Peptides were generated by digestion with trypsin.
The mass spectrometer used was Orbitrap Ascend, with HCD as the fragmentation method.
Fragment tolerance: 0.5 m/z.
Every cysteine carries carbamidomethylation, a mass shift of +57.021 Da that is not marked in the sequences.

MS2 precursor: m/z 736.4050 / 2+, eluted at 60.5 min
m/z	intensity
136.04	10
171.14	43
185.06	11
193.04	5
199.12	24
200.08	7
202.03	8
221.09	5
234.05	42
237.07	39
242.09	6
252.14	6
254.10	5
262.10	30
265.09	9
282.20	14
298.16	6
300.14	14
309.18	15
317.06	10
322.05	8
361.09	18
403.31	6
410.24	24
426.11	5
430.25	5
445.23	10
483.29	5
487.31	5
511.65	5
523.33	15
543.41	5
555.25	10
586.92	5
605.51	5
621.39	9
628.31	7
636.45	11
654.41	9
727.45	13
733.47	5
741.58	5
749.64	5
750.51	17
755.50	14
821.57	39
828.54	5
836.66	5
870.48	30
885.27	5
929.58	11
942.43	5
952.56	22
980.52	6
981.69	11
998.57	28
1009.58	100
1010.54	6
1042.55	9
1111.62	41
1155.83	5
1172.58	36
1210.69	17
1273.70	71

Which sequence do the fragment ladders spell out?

Given a precursor m/z of 736.4050 and a charge of 2+, the neutral mass equals 1470.795 Da.

With water plus a proton (19.018) as the starting point, the y ladder from the C-terminus reads:
y ion 252.14: +233.12 = residues not identified by this step
y ion 309.18: +57.04 = G
y ion 410.24: +101.06 = T
y ion 523.33: +113.09 = L/I
y ion 636.45: +113.12 = L/I
y ion 750.51: +114.06 = N
y ion 821.57: +71.06 = A
y ion 952.56: +130.99 = M
y ion 1009.58: +57.02 = G
y ion 1172.58: +163.00 = Y
y ion 1273.70: +101.12 = T
From the end of the y ladder to the whole peptide (MH+): 198.10 = possibly P + T, or V + V (order not shown)

b ladder as read from the N-terminus, with a proton (1.007) as the base:
b2 199.12: +198.11 = possibly P + T, or V + V (order not shown)
b3 300.14: +101.02 = T

What the steps support is {198.11}TYGMANLLTG{233.12}; they leave the rest open. L = Leu or Ile.

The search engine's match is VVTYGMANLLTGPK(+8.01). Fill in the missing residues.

VV weighs 198.137, for the gap of 198.11.
PK(+8.01) weighs 233.162, for the gap of 233.12.
Its calculated mass is 1470.800 Da, and the precursor gives 1470.795.

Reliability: 0.99
Labelled peaks: y10 1009.58, y12 1273.70, a2 171.14, y2-H2O 234.05, y8 821.57, y11 1172.58, b2 199.12, y4 410.24, y9 952.56, y7 750.51, y3 309.18, y5 523.33, b3-H2O 282.20, b3 300.14, prec-H2O++ 727.45, y6 636.45, immonium Y 136.04, b4-H2O 445.23, y12-H2O++ 628.31, y10 isotope 1010.54, y2 252.14, y7-NH3 733.47, y11++ 586.92